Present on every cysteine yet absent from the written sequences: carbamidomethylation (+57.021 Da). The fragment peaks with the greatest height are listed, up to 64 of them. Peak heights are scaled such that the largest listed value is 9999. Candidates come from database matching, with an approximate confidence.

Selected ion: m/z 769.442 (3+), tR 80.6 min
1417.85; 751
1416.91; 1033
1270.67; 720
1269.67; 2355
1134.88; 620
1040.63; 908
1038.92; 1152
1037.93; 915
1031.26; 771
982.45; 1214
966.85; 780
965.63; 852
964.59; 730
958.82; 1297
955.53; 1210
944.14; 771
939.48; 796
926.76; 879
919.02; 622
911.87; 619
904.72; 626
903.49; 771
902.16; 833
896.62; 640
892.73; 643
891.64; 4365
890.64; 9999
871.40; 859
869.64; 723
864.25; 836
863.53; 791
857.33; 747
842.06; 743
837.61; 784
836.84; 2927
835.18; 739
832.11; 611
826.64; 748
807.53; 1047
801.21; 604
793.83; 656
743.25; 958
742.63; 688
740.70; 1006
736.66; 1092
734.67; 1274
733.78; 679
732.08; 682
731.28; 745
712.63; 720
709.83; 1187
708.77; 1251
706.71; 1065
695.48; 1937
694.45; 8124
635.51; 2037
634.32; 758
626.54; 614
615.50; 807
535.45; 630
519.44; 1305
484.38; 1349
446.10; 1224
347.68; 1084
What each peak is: y4 at 484.38, y6 +PL at 694.45, y6++ at 347.68, y8 +PV at 890.64, y8++ at 446.10, y9 +F at 1037.93, y9++ at 519.44, y15++ at 826.64, y17++ +EQ at 955.53, b8 at 869.64, b9 +L at 982.45, b10++ +S at 535.45, b12 +AE at 1269.67, b12++ at 635.51, b13 +F at 1416.91, b13++ at 708.77, y19-H2O++ at 1031.26, b9-H2O at 964.59, b9-NH3 at 965.63, b12-H2O++ at 626.54, y6 isotope at 695.48, y8 isotope at 891.64, b12 isotope at 1270.67, b13 isotope at 1417.85
Proposed peptides:
* NLAVEQLTLSAEFPVPLPVLR, high
Modified residues: none | Formula: C107H176N26O30 | Share of listed intensity explained: 57% | Backbone bonds with an ion: 9 of 20 | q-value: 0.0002 | Organism: Mus musculus | Neutral mass: 2305.304 Da | Residues the ladder does not order: N1-V4, E5-Q6, L7-T8, A11-E12, P14-V15, P16-L17, P18-R21

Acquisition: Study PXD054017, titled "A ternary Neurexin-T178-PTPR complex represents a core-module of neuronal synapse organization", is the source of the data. The study's record names Mus musculus and Rattus norvegicus. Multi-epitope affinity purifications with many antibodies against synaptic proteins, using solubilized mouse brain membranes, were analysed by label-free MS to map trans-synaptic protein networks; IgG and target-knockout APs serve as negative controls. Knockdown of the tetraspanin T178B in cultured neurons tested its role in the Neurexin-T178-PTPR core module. Experimental condition: material: brain membrane fraction; treatment: affinity purification with anti-GBRG2; method: Orbitrap Elite, CID top10. Enzymatic digestion was performed using trypsin. Fragmentation was carried out by CID. Fragment tolerance: 0.5 m/z.